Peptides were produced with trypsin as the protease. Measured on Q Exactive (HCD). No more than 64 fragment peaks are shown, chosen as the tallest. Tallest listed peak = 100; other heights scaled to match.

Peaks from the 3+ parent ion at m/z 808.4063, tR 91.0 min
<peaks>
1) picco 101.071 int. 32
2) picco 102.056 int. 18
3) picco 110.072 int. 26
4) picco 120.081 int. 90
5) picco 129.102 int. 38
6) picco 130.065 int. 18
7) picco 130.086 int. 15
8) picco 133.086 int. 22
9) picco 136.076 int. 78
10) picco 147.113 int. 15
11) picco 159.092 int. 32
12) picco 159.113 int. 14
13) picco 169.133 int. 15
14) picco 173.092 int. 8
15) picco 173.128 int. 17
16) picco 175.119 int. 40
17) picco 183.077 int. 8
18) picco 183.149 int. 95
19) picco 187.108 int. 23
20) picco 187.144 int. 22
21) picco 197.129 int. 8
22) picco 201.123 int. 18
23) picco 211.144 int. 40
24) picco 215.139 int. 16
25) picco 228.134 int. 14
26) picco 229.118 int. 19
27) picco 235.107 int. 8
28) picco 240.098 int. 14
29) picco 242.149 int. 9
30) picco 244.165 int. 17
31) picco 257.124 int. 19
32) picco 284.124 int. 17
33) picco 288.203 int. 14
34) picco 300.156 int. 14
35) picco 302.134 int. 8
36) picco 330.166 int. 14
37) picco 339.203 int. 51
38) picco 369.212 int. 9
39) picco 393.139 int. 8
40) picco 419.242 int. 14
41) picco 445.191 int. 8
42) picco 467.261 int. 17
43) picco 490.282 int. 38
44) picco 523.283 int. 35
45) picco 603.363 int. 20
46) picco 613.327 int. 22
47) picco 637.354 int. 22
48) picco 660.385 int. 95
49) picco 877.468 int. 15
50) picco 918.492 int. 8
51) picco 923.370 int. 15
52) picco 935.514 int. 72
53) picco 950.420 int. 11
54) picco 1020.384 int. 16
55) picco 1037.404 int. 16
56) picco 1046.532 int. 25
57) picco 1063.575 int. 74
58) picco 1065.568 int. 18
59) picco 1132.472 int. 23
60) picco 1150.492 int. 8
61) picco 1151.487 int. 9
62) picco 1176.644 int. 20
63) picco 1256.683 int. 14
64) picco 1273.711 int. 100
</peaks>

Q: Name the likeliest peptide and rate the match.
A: EATLDDYDNIPIQQFGLAMLR
Reliability: 0.90

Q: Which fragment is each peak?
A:
175.119	y1 +R
288.203	y2 +L
419.242	y3 +M
490.282	y4 +A
603.363	y5 +L
660.385	y6 +G
935.514	y8 +QF
1063.575	y9 +Q
1176.644	y10 +I
1273.711	y11 +P
637.354	y11++
302.134	b3 +EAT
923.370	b8
1037.404	b9 +N
1150.492	b10 +I
918.492	y8-NH3
1046.532	y9-NH3
1256.683	y11-NH3
183.077	b2-H2O
284.124	b3-H2O
1020.384	b9-NH3
1132.472	b10-H2O
102.056	a1
173.092	a2
183.149	internal IP-CO
187.144	internal TL-CO
197.129	internal TL-H2O
201.123	internal LD-CO
211.144	internal IP
215.139	internal TL
228.134	internal NI
229.118	internal LD
242.149	internal IQ
257.124	internal QQ
330.166	internal TLD
339.203	internal PIQ
393.139	internal YDN
445.191	internal TLDD
467.261	internal PIQQ
101.071	Imm-Q
120.081	Imm-F
136.076	Imm-Y
1151.487	b10 M+1